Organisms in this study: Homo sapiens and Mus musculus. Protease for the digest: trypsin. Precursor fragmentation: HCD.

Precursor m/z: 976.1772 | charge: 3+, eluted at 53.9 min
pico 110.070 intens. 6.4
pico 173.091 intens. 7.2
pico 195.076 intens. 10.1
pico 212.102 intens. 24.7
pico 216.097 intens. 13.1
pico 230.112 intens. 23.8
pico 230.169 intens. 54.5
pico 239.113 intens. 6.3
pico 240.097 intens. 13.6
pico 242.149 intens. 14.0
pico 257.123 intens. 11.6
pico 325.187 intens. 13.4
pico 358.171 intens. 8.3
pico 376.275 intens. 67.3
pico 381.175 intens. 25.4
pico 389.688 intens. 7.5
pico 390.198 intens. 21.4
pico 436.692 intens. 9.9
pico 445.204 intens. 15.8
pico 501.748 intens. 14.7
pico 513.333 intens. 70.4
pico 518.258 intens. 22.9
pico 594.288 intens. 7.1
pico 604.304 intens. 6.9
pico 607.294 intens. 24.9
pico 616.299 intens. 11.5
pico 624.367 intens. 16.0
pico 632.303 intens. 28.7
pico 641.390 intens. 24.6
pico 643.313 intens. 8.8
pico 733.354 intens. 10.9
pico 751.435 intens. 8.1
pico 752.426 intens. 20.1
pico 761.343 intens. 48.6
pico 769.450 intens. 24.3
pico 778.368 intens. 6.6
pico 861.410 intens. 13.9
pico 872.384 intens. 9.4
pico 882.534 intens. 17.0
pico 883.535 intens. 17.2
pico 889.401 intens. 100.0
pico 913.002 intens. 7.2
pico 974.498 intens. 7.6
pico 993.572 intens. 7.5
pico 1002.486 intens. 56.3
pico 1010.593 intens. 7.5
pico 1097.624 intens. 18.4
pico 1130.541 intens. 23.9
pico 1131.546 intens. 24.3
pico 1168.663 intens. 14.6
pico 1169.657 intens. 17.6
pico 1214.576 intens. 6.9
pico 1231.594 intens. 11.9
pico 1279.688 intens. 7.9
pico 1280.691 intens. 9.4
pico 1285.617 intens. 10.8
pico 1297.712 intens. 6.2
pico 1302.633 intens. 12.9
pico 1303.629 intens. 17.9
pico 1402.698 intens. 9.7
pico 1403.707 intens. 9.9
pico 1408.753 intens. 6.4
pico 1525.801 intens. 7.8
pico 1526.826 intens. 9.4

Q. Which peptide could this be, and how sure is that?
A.
1. [TMT6plex]-C[Carbamidomethyl]QNEQLQTAVTQQASQIQQHK[TMT6plex]: firm, 99%

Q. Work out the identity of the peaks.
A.
110.070 → Imm-H
173.091 → int(TA)
212.102 → int(QT-H2O)
216.097 → int(SQ)
230.112 → int(QT)
230.169 → tag ion
242.149 → int(QL)
257.123 → int(QQ)
358.171 → int(TQQ)
376.275 → y1
390.198 → b1
513.333 → y2
518.258 → b2
604.304 → a3
624.367 → y3-NH3
632.303 → b3
641.390 → y3
751.435 → y4-H2O
752.426 → y4-NH3
761.343 → b4
769.450 → y4
861.410 → a5
882.534 → y5
883.535 → y5 13C
889.401 → b5
993.572 → y6-NH3
1002.486 → b6
1010.593 → y6
1097.624 → y7
1130.541 → b7
1131.546 → b7 13C
1168.663 → y8
1169.657 → y8 13C
1231.594 → b8
1279.688 → y9-NH3
1280.691 → y9-NH3 13C
1302.633 → b9
1303.629 → b9 13C

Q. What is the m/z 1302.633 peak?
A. Peak at m/z 1302.633, assigned b9: the first 9 residues (CQNEQLQTA), charge 1+.

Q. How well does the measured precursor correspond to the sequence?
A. With a calculated m/z of 976.1784, the error comes to -1.2 ppm.